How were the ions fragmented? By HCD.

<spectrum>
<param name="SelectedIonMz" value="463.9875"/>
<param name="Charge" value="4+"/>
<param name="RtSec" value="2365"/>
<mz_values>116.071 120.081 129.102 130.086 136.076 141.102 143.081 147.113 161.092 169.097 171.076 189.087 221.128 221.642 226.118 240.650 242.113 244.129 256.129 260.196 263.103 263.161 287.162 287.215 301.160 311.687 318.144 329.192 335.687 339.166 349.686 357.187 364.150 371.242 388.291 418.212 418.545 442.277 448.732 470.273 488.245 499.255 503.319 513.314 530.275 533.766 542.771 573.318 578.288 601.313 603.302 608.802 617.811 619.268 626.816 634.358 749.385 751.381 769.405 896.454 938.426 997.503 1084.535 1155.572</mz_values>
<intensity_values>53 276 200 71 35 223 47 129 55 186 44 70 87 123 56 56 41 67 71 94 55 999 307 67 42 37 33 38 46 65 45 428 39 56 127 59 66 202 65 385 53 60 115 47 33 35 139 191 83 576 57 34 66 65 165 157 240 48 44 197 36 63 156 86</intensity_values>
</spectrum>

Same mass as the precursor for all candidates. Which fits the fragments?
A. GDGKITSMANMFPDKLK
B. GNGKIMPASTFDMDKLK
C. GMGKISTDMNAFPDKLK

Answer: B
A count of matched b and y ions gives 5 for A, 22 for B and 4 for C.

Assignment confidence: 0.99
Fragment assignments: b6 at 601.31; b4 at 357.19; b5 at 470.27; immonium F at 120.08; y6 at 749.39; PA-CO internal at 141.10; a5 at 442.28; y1-H2O at 129.10; y7 at 896.45; a6 at 573.32; PA internal at 169.10; y11++ at 626.82; y5 at 634.36; y9 at 1084.54; y9++ at 542.77; y1 at 147.11; y3 at 388.29; y4 at 503.32; y2 at 260.20; y10 at 1155.57; y10++ at 578.29; PAS internal at 256.13; y1-NH3 at 130.09; ST internal at 189.09; DK internal at 244.13; y11+++ M+1 at 418.55; y11-H2O++ at 617.81; PASTFD internal at 619.27; y7++ at 448.73; y8 at 997.50; y8++ at 499.26; y11+++ at 418.21; FD internal at 263.10; ST-CO internal at 161.09; b7++ at 349.69; ST-H2O internal at 171.08; b8 at 769.41; b6++ at 301.16; TFD internal at 364.15; a4 at 329.19; y9-H2O++ at 533.77